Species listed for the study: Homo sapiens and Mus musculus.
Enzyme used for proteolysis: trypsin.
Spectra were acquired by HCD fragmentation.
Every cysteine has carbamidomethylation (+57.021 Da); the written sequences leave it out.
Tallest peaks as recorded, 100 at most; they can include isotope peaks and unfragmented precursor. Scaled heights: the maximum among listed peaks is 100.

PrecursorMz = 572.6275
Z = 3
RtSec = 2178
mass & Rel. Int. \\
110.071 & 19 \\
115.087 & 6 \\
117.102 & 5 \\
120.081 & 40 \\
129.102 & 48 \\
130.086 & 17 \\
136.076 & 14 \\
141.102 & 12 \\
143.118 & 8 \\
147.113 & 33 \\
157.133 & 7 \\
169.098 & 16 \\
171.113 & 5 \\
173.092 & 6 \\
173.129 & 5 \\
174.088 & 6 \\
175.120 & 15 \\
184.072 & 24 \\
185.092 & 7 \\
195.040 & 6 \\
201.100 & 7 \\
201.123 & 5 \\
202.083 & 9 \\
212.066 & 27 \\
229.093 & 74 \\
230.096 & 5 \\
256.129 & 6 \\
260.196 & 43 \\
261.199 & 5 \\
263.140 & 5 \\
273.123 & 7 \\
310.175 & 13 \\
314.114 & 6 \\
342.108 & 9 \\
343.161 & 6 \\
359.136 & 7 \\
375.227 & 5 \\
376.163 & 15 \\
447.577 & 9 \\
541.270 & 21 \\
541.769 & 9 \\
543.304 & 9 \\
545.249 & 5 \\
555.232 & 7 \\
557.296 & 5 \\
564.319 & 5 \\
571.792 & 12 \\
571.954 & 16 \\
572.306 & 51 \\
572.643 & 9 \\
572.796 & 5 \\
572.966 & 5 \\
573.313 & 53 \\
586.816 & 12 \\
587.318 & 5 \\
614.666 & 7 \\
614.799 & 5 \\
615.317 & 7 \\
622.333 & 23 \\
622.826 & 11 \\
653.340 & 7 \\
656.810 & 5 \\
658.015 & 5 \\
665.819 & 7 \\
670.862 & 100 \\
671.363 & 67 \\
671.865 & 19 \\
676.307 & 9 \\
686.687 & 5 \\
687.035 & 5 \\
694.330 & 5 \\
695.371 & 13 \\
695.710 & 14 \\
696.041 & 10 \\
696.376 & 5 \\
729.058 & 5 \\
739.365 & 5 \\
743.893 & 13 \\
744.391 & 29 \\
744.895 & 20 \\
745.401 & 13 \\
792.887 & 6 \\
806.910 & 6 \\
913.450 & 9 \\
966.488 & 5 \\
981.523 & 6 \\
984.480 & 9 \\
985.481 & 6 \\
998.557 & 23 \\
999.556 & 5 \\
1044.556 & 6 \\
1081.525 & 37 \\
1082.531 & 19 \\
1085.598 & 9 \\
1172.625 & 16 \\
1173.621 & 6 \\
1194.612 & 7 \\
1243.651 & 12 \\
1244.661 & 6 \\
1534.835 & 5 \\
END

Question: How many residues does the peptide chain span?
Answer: It has 15 residues.

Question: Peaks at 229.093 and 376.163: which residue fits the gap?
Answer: A residue mass of 147.068, that of phenylalanine (F), matches the observed gap of 147.070.

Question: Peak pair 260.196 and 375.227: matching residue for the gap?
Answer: Observed 115.031, residue mass 115.027, matched to aspartate (D).

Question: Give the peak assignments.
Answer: y1 +K = 147.113, y2 +L = 260.196, y3 +D = 375.227, y8 = 998.557, y9 +S = 1085.598, y9++ = 543.304, y10 +S = 1172.625, y10++ = 586.816, y11 +A = 1243.651, y11++ = 622.333, y12++ +P = 670.862, y12+++ = 447.577, y13++ +F = 744.391, b2 +NN = 229.093, b3 +F = 376.163, y1-H2O = 129.102, y1-NH3 = 130.086, y8-NH3 = 981.523, b2-NH3 = 212.066, b3-NH3 = 359.136, a2 = 201.100, PA-CO internal = 141.102, PA internal = 169.098, SP internal = 185.092, PAS internal = 256.129, PASS internal = 343.161, immonium F = 120.081, b2 M+1 = 230.096, y2 M+1 = 261.199, y10++ M+1 = 587.318, y12++ M+1 = 671.363, y12++ M+2 = 671.865, y13++ M+1 = 744.895, y13++ M+2 = 745.401, y8 M+1 = 999.556, y10 M+1 = 1173.621, y11 M+1 = 1244.661

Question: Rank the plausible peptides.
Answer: NNFPASSPERLQDLK, 99%